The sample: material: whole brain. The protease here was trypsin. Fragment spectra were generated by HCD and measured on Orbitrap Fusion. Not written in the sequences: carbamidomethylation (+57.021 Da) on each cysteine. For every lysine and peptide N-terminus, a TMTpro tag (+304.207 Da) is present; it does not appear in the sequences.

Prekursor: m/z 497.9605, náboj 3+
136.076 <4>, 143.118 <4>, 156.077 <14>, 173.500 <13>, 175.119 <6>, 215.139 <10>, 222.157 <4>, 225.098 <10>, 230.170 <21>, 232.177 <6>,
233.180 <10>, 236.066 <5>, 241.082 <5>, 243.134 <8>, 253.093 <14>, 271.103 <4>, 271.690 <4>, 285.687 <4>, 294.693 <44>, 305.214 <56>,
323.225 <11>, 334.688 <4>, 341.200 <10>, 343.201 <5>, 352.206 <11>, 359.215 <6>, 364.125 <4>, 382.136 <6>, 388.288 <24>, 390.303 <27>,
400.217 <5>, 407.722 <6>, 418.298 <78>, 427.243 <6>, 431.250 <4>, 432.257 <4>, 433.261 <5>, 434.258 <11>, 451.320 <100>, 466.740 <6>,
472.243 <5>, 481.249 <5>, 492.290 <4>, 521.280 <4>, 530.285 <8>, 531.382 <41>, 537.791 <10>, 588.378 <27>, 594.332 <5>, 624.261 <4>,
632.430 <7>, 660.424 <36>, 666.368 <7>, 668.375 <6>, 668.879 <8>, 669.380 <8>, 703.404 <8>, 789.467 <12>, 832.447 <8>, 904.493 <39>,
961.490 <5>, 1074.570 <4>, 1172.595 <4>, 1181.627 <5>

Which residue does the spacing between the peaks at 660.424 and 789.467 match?
A residue mass of 129.043, that of glutamate (E), matches the observed gap of 129.043.

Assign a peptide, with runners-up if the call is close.
ILEEDHK
ID confidence: 99%
Close rivals: none

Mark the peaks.
451.320 is y1; 588.378 is y2; 294.693 is y2^2+; 703.404 is y3; 352.206 is y3^2+; 832.447 is y4; 961.490 is y5; 481.249 is y5^2+; 1074.570 is y6; 537.791 is y6^2+; 418.298 is b1; 531.382 is b2; 660.424 is b3; 789.467 is b4; 904.493 is b5; 521.280 is b6^2+; 343.201 is y3-H2O^2+; 407.722 is y4-H2O^2+; 472.243 is y5-H2O^2+; 390.303 is a1; 632.430 is a3; 215.139 is internal LE-CO; 225.098 is internal DH-CO; 243.134 is internal LE; 253.093 is internal DH; 364.125 is internal EDH-H2O; 382.136 is internal EDH; 305.214 is whole tag